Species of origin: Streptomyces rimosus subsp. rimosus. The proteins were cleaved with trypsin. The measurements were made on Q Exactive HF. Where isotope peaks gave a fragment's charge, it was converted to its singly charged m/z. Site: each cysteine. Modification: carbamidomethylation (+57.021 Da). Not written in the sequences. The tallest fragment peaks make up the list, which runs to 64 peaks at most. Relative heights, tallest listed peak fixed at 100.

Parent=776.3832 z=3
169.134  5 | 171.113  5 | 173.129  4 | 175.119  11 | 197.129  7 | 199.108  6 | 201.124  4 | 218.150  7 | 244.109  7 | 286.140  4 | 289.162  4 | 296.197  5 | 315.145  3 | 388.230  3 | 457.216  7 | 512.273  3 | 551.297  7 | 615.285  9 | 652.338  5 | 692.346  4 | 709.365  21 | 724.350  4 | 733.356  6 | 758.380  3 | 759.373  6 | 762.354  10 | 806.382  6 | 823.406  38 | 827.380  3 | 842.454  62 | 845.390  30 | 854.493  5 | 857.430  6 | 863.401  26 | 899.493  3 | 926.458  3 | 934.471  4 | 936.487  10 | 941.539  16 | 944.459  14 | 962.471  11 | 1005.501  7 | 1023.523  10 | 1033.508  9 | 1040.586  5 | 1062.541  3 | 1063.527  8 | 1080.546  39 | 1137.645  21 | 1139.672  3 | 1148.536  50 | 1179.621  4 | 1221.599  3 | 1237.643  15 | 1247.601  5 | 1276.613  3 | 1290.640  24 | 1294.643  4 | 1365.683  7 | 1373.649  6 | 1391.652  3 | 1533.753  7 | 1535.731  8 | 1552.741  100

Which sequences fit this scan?
#1 RGQDGTFTVADVGSLNGTYVNR - 0.99

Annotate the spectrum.
175.119	y1
289.162	y2
388.230	y3
551.297	y4
652.338	y5
709.365	y6
823.406	y7
936.487	y8
1023.523	y9
1080.546	y10
1179.621	y11
1294.643	y12
1365.683	y13
724.350	y21 3+
457.216	b4
615.285	b6
762.354	b7
863.401	b8
962.471	b9
1033.508	b10
1148.536	b11
1247.601	b12
1391.652	b14
806.382	y7-NH3
1062.541	y10-H2O
1063.527	y10-NH3
845.390	b8-H2O
944.459	b9-H2O
1373.649	b14-H2O
934.471	a9
171.113	internal-VA
173.129	internal-TV-CO
201.124	internal-TV
286.140	internal-VAD